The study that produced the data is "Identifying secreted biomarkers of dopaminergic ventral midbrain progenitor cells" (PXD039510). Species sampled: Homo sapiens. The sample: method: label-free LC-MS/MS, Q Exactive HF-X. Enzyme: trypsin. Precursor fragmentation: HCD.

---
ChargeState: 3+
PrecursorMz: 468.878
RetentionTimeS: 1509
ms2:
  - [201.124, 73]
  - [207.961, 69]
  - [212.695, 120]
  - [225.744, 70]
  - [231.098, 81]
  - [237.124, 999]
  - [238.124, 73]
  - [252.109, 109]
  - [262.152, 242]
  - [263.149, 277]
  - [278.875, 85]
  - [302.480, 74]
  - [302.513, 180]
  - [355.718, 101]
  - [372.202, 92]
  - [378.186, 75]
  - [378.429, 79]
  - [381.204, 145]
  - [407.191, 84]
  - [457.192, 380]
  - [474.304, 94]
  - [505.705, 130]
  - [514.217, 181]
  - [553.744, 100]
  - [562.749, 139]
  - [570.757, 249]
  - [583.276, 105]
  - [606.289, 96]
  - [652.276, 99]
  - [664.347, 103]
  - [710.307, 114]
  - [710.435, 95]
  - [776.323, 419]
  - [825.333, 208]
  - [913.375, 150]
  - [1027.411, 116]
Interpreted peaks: 776.32 is y5, 913.38 is y6 +H, 457.19 is y6^2+, 1027.41 is y7 +N, 514.22 is y7^2+, 570.76 is y8^2+ +L, 652.28 is y9^2+ +Y, 505.71 is y7-NH3^2+, 237.12 is a2, 252.11 is NH internal
Sequences that fit: {"TYLNHC[Cysteinyl]ELHR": "85%"}
Matched intensity: 49% | Bonds covered: 5 of 9 | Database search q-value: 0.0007 | Source protein: Follistatin-related protein 1 (FSTL1, Q12841) | Location: 72-81 | Organism: Homo sapiens | Precursor neutral mass: 1403.612 Da